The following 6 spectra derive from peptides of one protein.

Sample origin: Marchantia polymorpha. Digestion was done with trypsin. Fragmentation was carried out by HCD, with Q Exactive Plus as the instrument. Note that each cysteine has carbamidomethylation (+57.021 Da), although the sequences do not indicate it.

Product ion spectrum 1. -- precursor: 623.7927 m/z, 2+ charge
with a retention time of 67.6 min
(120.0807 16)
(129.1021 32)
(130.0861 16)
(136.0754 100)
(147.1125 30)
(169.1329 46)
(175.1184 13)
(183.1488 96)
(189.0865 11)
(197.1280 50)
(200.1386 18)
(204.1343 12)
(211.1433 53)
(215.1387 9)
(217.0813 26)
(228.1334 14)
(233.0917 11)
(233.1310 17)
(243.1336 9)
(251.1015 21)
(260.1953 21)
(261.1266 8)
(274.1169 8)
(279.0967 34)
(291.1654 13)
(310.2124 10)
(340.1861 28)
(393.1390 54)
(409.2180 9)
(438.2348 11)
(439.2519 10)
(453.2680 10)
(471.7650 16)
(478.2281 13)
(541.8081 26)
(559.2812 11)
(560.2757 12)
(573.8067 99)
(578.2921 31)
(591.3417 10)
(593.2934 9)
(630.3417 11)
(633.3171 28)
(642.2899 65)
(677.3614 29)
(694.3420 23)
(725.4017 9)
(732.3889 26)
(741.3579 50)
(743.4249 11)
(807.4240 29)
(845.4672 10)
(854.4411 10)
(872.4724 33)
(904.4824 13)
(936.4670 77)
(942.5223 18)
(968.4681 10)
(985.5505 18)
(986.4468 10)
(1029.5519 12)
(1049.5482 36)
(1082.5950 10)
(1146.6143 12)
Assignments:
* 147.1125 = y1 +K
* 204.1343 = y2 +G
* 291.1654 = y3 +S
* 438.2348 = y4 +F
* 642.2899 = y6 +GM[Oxidation]
* 741.3579 = y7 +V
* 854.4411 = y8 +L
* 279.0967 = b2 +YD
* 393.1390 = b3 +N
* 129.1021 = y1-H2O
* 130.0861 = y1-NH3
* 578.2921 = y6-CH4SO
* 677.3614 = y7-CH4SO
* 904.4824 = y9-CH4SO
* 251.1015 = a2
* 120.0807 = F immonium
* 136.0754 = Y immonium
Hits:
#1 YDNLVGM[Oxidation]FSGK (prob. 99%)
Probable second peptide in the scan: VPIEITM[Oxidation]GELK (2+, m/z 623.35): b2 197.1280, y2 260.1953, b3 310.2124, b4 439.2519, y5 593.2934, y6 694.3420, y7 807.4240, y8 936.4670, y9 1049.5482

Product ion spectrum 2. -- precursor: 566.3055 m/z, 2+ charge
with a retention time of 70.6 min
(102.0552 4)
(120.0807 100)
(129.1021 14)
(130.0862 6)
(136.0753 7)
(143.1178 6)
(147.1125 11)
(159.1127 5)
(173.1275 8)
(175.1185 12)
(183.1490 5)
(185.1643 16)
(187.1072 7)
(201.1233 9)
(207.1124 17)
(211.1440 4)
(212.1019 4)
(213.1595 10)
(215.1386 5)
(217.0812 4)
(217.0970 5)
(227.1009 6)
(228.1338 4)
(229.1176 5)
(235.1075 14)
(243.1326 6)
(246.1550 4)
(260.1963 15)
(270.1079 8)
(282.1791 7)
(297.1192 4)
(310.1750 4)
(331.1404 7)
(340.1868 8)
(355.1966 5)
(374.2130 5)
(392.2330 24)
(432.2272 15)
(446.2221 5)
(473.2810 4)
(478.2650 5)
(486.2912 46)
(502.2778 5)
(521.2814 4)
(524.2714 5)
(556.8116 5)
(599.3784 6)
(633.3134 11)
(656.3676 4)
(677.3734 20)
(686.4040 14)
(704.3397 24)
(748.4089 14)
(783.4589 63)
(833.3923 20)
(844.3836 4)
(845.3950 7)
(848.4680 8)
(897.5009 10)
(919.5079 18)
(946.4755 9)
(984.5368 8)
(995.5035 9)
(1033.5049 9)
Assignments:
* 147.1125 = y1 +K
* 260.1963 = y2 +L
* 486.2912 = y4 +PE
* 599.3784 = y5 +L
* 686.4040 = y6 +S
* 783.4589 = y7 +P
* 392.2330 = y7++
* 897.5009 = y8 +N
* 984.5368 = y9 +S
* 235.1075 = b2 +FS
* 129.1021 = y1-H2O
* 130.0862 = y1-NH3
* 217.0970 = b2-H2O
* 331.1404 = b3-H2O
* 207.1124 = a2
* 173.1275 = internal SL-CO
* 183.1490 = internal LP-CO
* 201.1233 = internal SL
* 211.1440 = internal LP
* 212.1019 = internal NP
* 215.1386 = internal EL-CO
* 227.1009 = internal PE
* 243.1326 = internal EL
* 340.1868 = internal LPE
* 524.2714 = internal PSLPE
* 102.0552 = E immonium
* 120.0807 = F immonium
Hits:
#1 FSNPSLPELK (prob. 99%)

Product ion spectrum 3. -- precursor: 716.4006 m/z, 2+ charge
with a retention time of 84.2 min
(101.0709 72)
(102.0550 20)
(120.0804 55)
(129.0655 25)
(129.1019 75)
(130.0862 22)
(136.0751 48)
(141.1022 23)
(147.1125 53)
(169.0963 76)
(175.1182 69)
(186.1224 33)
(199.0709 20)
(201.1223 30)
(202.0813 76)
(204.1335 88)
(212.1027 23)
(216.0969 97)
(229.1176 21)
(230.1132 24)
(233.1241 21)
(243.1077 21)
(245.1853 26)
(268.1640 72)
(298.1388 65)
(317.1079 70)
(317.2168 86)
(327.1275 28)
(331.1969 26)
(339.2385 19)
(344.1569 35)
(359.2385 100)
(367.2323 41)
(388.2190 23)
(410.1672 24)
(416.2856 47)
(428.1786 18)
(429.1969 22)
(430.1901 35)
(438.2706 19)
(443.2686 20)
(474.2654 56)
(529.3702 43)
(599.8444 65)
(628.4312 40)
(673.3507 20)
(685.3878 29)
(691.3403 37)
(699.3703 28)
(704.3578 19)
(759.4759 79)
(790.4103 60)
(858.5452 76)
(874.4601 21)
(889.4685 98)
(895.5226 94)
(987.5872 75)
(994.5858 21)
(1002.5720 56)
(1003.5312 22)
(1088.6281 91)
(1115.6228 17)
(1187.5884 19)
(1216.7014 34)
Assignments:
* 147.1125 = y1 +K
* 204.1335 = y2 +G
* 317.2168 = y3 +L
* 416.2856 = y4 +V
* 529.3702 = y5 +L
* 628.4312 = y6 +V
* 759.4759 = y7 +M
* 858.5452 = y8 +V
* 987.5872 = y9 +E
* 1088.6281 = y10 +T
* 1216.7014 = y11 +Q
* 216.0969 = b2 +TN
* 344.1569 = b3 +Q
* 129.1019 = y1-H2O
* 130.0862 = y1-NH3
* 186.1224 = y2-H2O
* 599.8444 = y11-H2O++
* 199.0709 = b2-NH3
* 327.1275 = b3-NH3
* 428.1786 = b4-NH3
* 443.2686 = internal VMVL
* 101.0709 = Q immonium
* 102.0550 = E immonium
Hits:
#1 TNQTEVMVLVLGK (prob. 99%)
Probable second peptide in the scan: NSDILVVACALEK (2+, m/z 716.38): b2 202.0813, b3 317.1079, b4 430.1901, y6 691.3403, y7 790.4103

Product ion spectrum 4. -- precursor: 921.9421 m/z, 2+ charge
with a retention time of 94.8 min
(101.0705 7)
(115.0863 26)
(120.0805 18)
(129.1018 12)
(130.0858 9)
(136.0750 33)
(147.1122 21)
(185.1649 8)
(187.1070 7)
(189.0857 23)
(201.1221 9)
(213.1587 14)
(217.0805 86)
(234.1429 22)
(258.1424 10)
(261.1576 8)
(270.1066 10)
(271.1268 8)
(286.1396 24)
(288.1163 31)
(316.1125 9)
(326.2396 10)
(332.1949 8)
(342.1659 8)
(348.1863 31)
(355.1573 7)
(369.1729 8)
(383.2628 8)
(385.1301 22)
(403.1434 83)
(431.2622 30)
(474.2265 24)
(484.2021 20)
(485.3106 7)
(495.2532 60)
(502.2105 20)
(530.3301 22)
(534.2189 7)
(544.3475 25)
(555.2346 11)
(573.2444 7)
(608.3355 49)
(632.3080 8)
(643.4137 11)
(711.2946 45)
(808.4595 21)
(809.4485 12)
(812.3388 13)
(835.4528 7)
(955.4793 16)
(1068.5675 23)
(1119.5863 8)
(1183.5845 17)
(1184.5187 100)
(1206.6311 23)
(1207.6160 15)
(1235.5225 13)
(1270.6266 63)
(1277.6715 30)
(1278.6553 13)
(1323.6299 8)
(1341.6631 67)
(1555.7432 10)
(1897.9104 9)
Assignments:
* 147.1122 = y1 +K
* 234.1429 = y2 +S
* 348.1863 = y3 +N
* 495.2532 = y4 +F
* 608.3355 = y5 +L
* 808.4595 = y7 +SI
* 955.4793 = y8 +M[Oxidation]
* 1068.5675 = y9 +L
* 1183.5845 = y10 +D
* 1270.6266 = y11 +S
* 1341.6631 = y12 +A
* 1555.7432 = y14 +DV
* 217.0805 = b2 +SE
* 288.1163 = b3 +A
* 403.1434 = b4 +D
* 502.2105 = b5 +V
* 573.2444 = b6 +A
* 129.1018 = y1-H2O
* 130.0858 = y1-NH3
* 1206.6311 = y11-CH4SO
* 1277.6715 = y12-CH4SO
* 270.1066 = b3-H2O
* 385.1301 = b4-H2O
* 484.2021 = b5-H2O
* 555.2346 = b6-H2O
* 189.0857 = a2
* 201.1221 = internal SI
* 258.1424 = internal VAS
* 261.1576 = internal LF
* 286.1396 = internal ADV
* 316.1125 = internal EAD
* 120.0805 = F immonium
Hits:
#1 SEADVASDLM[Oxidation]SILFNSK (prob. 99%)

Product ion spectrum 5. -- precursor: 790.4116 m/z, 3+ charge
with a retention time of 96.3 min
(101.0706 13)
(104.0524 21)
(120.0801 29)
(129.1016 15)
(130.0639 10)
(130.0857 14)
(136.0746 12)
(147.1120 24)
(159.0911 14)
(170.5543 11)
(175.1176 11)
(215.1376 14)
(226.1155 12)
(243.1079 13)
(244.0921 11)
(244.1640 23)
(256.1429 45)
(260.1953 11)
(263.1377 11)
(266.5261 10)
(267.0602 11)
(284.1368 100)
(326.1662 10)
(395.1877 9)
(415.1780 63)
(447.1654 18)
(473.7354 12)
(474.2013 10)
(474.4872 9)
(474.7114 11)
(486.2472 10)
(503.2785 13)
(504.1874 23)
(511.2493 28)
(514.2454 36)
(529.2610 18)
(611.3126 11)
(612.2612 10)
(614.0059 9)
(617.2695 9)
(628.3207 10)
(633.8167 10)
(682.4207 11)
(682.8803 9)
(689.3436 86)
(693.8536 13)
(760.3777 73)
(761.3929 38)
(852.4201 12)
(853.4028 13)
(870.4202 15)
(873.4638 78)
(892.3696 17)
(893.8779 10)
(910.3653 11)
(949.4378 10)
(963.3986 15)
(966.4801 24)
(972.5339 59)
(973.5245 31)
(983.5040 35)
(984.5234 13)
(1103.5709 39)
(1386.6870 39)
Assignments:
* 147.1120 = y1 +K
* 260.1953 = y2 +L
* 503.2785 = y4 +NE
* 689.3436 = y6 +GE
* 760.3777 = y7 +A
* 873.4638 = y8 +I
* 972.5339 = y9 +V
* 1103.5709 = y10 +M
* 1386.6870 = y12 +PW
* 693.8536 = y12++
* 529.2610 = b5
* 628.3207 = b6 +V
* 870.4202 = b9 +NAG
* 983.5040 = b10 +I
* 129.1016 = y1-H2O
* 130.0857 = y1-NH3
* 486.2472 = y4-NH3
* 326.1662 = b3-H2O
* 511.2493 = b5-H2O
* 852.4201 = b9-H2O
* 853.4028 = b9-NH3
* 966.4801 = b10-NH3
* 215.1376 = a2
* 243.1079 = internal NAG
* 244.0921 = internal EN
* 256.1429 = internal PW-CO
* 284.1368 = internal PW
* 415.1780 = internal PWM
* 514.2454 = internal PWMV
* 104.0524 = M immonium
* 159.0911 = W immonium
Hits:
#1 EITNAVNAGIPWMVIAGENELK (prob. 99%)

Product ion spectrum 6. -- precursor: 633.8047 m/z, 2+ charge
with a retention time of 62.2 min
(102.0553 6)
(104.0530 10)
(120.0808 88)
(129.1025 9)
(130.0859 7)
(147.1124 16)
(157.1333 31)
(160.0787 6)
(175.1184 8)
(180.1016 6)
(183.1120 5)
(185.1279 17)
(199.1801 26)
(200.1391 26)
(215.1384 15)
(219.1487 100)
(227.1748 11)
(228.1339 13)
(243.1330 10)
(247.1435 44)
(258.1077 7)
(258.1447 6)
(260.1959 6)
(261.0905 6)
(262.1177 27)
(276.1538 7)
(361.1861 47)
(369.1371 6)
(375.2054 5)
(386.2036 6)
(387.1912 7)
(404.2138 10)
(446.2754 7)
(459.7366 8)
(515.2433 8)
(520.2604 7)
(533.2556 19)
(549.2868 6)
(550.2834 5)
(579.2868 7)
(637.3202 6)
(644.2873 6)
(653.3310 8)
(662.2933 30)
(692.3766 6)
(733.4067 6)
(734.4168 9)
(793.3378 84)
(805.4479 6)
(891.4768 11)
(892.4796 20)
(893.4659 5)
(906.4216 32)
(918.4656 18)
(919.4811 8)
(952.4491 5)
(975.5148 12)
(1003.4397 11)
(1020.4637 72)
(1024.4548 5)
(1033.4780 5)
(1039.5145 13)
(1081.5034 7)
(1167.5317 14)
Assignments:
* 147.1124 = y1 +K
* 276.1538 = y2 +E
* 404.2138 = y3 +Q
* 533.2556 = y4 +E
* 662.2933 = y5 +E
* 793.3378 = y6 +M
* 906.4216 = y7 +I
* 1020.4637 = y8 +N
* 1167.5317 = y9 +F
* 247.1435 = b2 +VF
* 361.1861 = b3 +N
* 129.1025 = y1-H2O
* 130.0859 = y1-NH3
* 258.1447 = y2-H2O
* 386.2036 = y3-H2O
* 515.2433 = y4-H2O
* 644.2873 = y5-H2O
* 1003.4397 = y8-NH3
* 219.1487 = a2
* 200.1391 = internal NI-CO
* 228.1339 = internal NI
* 258.1077 = internal EQ
* 261.0905 = internal ME
* 262.1177 = internal FN
* 102.0553 = E immonium
* 104.0530 = M immonium
* 120.0808 = F immonium
Hits:
#1 VFNIMEEQEK (prob. 99%)

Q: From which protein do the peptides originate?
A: Histidine--tRNA ligase, cytoplasmic (AXG93_3415s1320, A0A176WGV7).

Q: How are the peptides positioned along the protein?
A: SEADVASDLMSILFNSK (252-268), FSNPSLPELK (534-543), YDNLVGMFSGK (862-872), VFNIMEEQEK (886-895), TNQTEVMVLVLGK (903-915), EITNAVNAGIPWMVIAGENELK (948-969).

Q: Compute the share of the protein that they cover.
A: 83 of 1002 residues (8%).